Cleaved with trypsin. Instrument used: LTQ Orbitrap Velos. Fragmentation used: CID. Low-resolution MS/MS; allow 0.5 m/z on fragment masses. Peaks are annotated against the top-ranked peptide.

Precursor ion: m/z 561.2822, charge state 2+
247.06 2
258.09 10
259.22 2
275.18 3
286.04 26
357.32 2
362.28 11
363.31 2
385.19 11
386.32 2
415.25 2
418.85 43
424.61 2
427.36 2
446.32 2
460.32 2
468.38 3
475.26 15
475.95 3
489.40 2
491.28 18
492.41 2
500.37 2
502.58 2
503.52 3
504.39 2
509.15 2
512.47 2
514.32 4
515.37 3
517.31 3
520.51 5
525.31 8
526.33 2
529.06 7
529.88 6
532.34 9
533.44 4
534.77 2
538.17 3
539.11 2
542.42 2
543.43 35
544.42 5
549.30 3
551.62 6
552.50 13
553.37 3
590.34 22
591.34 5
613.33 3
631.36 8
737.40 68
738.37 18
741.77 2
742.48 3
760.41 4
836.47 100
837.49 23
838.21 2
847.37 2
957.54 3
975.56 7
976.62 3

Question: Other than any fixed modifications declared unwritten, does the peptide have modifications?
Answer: Yes, record oxidation on M5.

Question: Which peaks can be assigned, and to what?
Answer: y3 +GAK = 275.18 | y4 +S = 362.28 | y5 +E = 491.28 | y6 +V = 590.34 | y7 +M(ox) = 737.40 | y8 +V = 836.47 | y8^2+ = 418.85 | y9^2+ +I = 475.26 | b3 +DGI = 286.04 | b4 +V = 385.19 | b5 +M(ox) = 532.34 | b6 +V = 631.36 | b7 +E = 760.41 | b10 +SGA = 975.56 | b5-H2O = 514.32 | b6-H2O = 613.33 | b7-H2O = 742.48 | b10-H2O = 957.54 | a3 or y3-NH3 = 258.09 | parent-H2O^2+ = 552.50 | y4 13C = 363.31 | b4 13C = 386.32 | y5 13C = 492.41 | b5 13C = 533.44 | y6 13C = 591.34 | y7 13C = 738.37 | y8 13C = 837.49 | b10 13C = 976.62

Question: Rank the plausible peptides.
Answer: DGIVM(ox)VESGAK
Certainty: confident